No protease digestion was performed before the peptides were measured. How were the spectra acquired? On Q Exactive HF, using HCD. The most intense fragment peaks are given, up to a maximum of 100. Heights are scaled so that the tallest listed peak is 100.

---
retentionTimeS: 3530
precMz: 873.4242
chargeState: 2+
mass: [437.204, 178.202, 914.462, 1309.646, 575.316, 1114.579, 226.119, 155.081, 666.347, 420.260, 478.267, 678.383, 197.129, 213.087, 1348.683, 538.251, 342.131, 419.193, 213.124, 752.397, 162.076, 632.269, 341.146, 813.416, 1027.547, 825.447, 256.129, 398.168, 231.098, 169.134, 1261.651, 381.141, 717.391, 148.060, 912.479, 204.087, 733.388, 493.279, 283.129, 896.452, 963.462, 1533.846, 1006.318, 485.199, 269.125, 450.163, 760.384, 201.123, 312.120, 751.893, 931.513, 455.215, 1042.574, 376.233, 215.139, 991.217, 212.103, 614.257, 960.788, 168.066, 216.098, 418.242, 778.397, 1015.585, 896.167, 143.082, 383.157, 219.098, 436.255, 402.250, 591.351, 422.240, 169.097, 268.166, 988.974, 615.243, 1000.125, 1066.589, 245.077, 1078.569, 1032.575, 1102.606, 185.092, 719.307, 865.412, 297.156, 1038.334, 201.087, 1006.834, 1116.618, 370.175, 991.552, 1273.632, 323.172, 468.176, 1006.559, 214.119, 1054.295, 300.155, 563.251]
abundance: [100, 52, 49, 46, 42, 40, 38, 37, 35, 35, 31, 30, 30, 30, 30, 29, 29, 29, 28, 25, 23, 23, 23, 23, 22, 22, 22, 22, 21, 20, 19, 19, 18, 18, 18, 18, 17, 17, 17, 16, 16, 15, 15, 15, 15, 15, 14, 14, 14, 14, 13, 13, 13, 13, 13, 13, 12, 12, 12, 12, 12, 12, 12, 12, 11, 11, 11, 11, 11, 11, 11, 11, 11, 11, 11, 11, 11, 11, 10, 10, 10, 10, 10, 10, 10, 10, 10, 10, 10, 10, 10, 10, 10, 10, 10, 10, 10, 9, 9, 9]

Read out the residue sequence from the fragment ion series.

Converting the precursor at m/z 873.4242 (2+) to neutral mass gives 1744.834 Da.

Beginning at water plus a proton (19.018), read the y ions from the C-terminus:
y2 283.129: +264.111 = a gap (could be T + Y, in either order)
y4 437.204: +154.075 = a gap (could be G + P, in either order)
y5 538.251: +101.047 = T
y6 666.347: +128.096 = K
y7 813.416: +147.069 = F
y8 914.462: +101.046 = T
y9 1027.547: +113.085 = L/I
y10 1114.579: +87.032 = S
y11 1261.651: +147.072 = F
y12 1348.683: +87.032 = S
Spacing between the final y ion and MH+: 397.16 = a gap that this step does not resolve

b-ion series, N-terminus onward, starting at 1.007 (a proton):
b2 155.081: +154.074 = a gap (could be G + P, in either order)
b3 269.125: +114.044 = N
b4 398.168: +129.043 = E
b5 485.199: +87.031 = S
b6 632.269: +147.070 = F
b7 719.307: +87.038 = S
b? 1309.646: +590.339 = a gap that this step does not resolve

What the steps support is [154.074 Da]NESFSLTFKT[154.075 Da][264.111 Da]; they leave the rest open. Any L could be I.

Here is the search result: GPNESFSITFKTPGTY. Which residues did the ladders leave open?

154.074: GP, 154.074 by calculation
154.075: PG, 154.074 by calculation
264.111: TY, 264.111 by calculation
The whole peptide comes to 1744.831 Da, against 1744.834 measured.

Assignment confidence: 99%
What each peak is: b2 = 155.08, int(TPG) = 256.13, b3 = 269.13, y2 = 283.13, int(PNE) = 341.15, a4 = 370.18, b4-17 = 381.14, b4 = 398.17, y4-18 = 419.19, y4 = 437.20, b5-17 = 468.18, int(TFKT) = 478.27, b5 = 485.20, y5 = 538.25, b6-18 = 614.26, b6-17 = 615.24, b6 = 632.27, y6 = 666.35, b7 = 719.31, y7 = 813.42, y8-18 = 896.45, y8 = 914.46, y9 = 1027.55, y10 = 1114.58, y11 = 1261.65, b12 = 1309.65, y12 = 1348.68